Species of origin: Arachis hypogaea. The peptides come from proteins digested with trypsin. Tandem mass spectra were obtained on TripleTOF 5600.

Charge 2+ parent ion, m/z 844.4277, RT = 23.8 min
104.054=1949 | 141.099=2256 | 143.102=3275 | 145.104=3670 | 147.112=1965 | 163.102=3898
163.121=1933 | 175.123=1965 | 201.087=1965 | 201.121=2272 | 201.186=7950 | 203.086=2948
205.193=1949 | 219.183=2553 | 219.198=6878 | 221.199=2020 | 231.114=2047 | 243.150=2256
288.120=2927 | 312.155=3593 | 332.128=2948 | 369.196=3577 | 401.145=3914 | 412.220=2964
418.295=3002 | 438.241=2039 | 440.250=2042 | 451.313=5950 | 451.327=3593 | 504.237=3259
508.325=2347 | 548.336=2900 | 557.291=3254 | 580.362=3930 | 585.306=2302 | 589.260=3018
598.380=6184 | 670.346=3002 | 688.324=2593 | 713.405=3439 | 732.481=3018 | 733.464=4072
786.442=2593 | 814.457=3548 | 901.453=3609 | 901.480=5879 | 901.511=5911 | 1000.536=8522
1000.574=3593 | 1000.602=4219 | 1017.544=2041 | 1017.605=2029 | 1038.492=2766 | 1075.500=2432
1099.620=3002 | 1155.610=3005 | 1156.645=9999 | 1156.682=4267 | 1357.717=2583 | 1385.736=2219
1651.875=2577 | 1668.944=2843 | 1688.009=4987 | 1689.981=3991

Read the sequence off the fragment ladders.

Precursor: m/z 844.4277; charge: 2+; neutral mass: 1686.841 Da.

y series, C-terminal end first, starting from the mass of water plus a proton (19.018):
y1 451.313: +432.295 = K(+304.21)
y2 598.380: +147.067 = F
y3 713.405: +115.025 = D
y4 814.457: +101.052 = T
y5 901.480: +87.023 = S
y7 1099.620: +198.140 = tentatively V + V
y8 1156.645: +57.025 = G
From the final y ion to the full peptide (MH+): 531.20 = a gap of unknown composition

Beginning at a proton (1.007), read the b ions from the N-terminus:
b2 203.086: +202.079 = maybe A + M, or D + S, or T + T; order not shown
b3 332.128: +129.042 = E
b? 589.260: +257.132 = maybe A + W, or R + T; order not shown
b? 688.324: +99.064 = V

Between the cleavages of b 332.128 and y 1156.645, by the precursor mass: 200.08 = maybe A + E; order not shown
Between the cleavages of b 688.324 and y 901.480, by the precursor mass: 99.05 = V

The steps fix <202.079>E<200.08>GVVSTDFK[iTRAQ8plex], where a mass stands for residues that they leave open.

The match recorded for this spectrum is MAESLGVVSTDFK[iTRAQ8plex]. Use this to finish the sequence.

The gap of 202.079 is MA, calculated 202.078.
The gap of 200.08 is SL, calculated 200.116.
The peptide's calculated mass is 1686.881 Da.

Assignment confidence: 99%
Peak labels: 104.054 = imm M, 203.086 = b2, 288.120 = AES internal, 332.128 = b3, 401.145 = b4-H2O, 451.313 = y1, 580.362 = y2-H2O, 589.260 = b6, 598.380 = y2, 688.324 = b7, 713.405 = y3, 814.457 = y4, 901.480 = y5, 1000.574 = y6, 1099.620 = y7, 1156.645 = y8